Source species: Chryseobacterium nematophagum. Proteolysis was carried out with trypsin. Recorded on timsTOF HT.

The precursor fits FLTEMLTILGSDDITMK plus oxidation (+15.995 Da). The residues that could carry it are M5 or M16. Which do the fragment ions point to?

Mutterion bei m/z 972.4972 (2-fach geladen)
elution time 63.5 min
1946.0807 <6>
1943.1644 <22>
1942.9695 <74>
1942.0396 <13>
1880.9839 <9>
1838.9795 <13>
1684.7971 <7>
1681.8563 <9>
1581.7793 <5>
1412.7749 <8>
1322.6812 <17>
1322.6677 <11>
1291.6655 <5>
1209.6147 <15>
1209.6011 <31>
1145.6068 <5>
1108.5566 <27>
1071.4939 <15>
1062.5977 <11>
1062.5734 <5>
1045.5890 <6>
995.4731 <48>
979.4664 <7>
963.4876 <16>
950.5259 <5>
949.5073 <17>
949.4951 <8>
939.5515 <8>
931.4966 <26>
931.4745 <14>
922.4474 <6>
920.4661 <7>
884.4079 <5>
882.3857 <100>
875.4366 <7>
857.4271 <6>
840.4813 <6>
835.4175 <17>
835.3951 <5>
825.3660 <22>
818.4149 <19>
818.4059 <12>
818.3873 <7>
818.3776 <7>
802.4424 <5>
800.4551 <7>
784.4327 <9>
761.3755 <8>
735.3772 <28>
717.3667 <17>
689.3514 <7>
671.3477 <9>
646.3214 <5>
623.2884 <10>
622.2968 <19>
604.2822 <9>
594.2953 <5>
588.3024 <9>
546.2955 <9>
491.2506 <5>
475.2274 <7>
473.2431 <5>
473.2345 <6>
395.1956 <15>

M16 accounts for y8 at 882.3857, y9 at 995.4731 and y11 at 1209.6011, which M5 cannot do. FLTEMLTILGSDDITM[Oxidation]K, with M16 as the site.

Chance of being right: 0.99
Assigned peaks:
395.1956 y3
473.2431 b4-H2O
491.2506 b4
594.2953 a5
604.2822 b5-H2O
622.2968 b5
717.3667 b6-H2O
735.3772 b6
818.3873 y8-CH4SO
818.4149 b7-H2O
825.3660 y7
882.3857 y8
931.4745 y9-CH4SO
931.4966 b8-H2O
949.5073 b8
963.4876 precursor-H2O(2+)
995.4731 y9
1062.5977 b9
1108.5566 y10
1145.6068 y11-CH4SO
1209.6011 y11
1322.6812 y12